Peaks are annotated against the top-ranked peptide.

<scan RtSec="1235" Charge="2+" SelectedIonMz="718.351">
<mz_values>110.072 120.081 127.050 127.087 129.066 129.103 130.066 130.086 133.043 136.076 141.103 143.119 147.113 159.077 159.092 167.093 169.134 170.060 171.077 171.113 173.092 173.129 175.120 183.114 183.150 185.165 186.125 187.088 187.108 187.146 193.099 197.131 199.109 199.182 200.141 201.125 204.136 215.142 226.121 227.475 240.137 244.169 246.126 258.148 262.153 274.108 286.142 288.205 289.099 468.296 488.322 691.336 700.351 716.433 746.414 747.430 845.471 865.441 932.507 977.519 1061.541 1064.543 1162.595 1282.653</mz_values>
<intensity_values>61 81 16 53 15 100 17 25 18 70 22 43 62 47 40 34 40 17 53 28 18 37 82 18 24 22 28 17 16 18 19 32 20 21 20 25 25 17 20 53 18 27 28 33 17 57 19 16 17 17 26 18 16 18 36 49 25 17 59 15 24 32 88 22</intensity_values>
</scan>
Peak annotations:
- y1 +R, 175.120
- y2 +S, 262.153
- y4 +LI, 488.322
- y6 +LD, 716.433
- y7 +E, 845.471
- y8 +S, 932.507
- y9 +E, 1061.541
- y10 +T, 1162.595
- b1 +(cam)-T, 159.077
- b2 +D, 274.108
Likeliest peptide: (cam)-TDTESELDLISR 55%; alternatively TD(cam)TESELDLISR 30%
Positional isomers that this scan does not fully resolve.
Source protein: C-1-tetrahydrofolate synthase, cytoplasmic (MTHFD1, P11586) | Protein positions: 761-772 | Protein's organism: Homo sapiens | Measured neutral mass: 1434.687 Da

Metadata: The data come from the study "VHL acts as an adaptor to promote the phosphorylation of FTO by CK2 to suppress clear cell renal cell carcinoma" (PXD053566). Species sampled: Homo sapiens. The study asks how loss of the VHL E3 ligase drives clear cell renal cell carcinoma, and proposes that VHL binds the m6A demethylase FTO and acts as an adaptor for CK2 phosphorylation of FTO. Two proteomics runs are deposited, likely from interaction or phosphorylation analysis of cultured cells. Peptides separated by nano-LC and analysed on a Q Exactive HF-X with nanospray ESI; full scan m/z 350-1500 at 60000 resolution, top-40 HCD MS/MS at 15000 resolution, NCE 27%. The digestion used trypsin. Fragmentation used: HCD.